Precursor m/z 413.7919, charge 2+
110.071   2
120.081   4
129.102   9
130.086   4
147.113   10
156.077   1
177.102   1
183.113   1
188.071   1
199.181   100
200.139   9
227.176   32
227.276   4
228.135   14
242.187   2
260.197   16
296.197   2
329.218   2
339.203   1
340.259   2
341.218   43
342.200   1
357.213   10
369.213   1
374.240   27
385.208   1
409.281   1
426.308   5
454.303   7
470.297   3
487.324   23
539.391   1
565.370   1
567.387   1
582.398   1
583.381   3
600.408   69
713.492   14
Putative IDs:
1) LILLNLK: 99%
Mods: none | Formula: C40H75N9O9 | Theoretical neutral mass: 825.5688 Da | Cleavages seen: 6 of 6 | Precursor neutral mass: 825.569 Da | Termini: one end was not made by the enzyme | Residues the ladder does not order: none
Fragment annotation: 147.113: y1 +K, 260.197: y2 +L, 374.240: y3 +N, 487.324: y4 +L, 600.408: y5 +L, 713.492: y6 +I, 227.176: b2 +LI, 340.259: b3 +L, 567.387: b5 +LN, 129.102: y1-H2O, 130.086: y1-NH3, 242.187: y2-H2O, 357.213: y3-NH3, 470.297: y4-NH3, 583.381: y5-NH3, 199.181: a2, 539.391: a5, 200.139: internal-LN-CO, 228.135: internal-LN, 341.218: internal-LLN, 454.303: internal-ILLN

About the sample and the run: Digested with trypsin. How were the ions fragmented? By HCD.